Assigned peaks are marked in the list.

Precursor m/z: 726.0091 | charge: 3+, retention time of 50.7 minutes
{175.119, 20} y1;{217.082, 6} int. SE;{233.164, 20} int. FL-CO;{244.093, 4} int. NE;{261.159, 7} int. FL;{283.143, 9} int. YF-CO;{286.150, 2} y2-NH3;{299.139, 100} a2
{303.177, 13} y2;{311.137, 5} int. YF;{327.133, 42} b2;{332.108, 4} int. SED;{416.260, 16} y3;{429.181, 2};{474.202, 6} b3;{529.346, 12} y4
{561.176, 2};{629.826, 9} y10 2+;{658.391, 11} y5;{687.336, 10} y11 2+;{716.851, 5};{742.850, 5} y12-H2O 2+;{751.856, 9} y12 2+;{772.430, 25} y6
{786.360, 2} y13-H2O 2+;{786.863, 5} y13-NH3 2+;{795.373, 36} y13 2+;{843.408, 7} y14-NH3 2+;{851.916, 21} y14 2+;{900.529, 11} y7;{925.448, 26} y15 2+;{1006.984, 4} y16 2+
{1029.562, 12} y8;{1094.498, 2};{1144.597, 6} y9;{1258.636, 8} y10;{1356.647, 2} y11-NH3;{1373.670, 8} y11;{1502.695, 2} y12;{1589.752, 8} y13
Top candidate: YYFLSEDNDEKNEILQR - 99%
PTMs: none
Theoretical neutral mass: 2175.0120 Da
Share of listed intensity explained: 98%
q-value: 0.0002
Neutral mass: 2175.005 Da
Residues the ladder does not order: none

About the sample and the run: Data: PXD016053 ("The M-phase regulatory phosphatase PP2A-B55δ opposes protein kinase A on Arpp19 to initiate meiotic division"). The biological material was derived from Xenopus laevis. Protein cleavage by trypsin. Source instrument: Q Exactive Plus.